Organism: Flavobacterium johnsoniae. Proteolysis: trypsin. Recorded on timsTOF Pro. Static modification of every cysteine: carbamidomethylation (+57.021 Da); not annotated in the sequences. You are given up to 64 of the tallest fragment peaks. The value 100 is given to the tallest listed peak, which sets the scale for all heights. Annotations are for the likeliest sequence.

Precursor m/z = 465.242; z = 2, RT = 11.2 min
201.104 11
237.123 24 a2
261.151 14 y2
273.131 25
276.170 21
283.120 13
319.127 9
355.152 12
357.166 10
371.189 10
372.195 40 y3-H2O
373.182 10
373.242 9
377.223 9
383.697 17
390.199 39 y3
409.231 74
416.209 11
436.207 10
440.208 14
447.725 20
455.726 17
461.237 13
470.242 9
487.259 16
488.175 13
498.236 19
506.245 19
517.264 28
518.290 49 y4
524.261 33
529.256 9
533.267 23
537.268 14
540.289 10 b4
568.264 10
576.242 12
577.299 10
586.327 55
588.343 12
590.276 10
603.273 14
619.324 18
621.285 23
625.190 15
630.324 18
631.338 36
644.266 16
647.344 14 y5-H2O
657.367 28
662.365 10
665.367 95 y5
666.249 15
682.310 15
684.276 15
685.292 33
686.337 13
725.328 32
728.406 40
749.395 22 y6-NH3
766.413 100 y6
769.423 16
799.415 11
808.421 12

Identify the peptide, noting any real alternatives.
* YTFKENK - 0.98

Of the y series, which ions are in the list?
y2, y3, y4, y5 and y6.

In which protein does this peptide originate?
AsmA-like C-terminal region (SAMN05444388_101196, A0A1M5G061), residues 233 to 239; the same sequence is also encoded elsewhere (other genes: 1).

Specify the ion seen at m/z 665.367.
Peak at m/z 665.367, assigned y5: the last 5 residues (FKENK), charge 1+.

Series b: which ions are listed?
b4.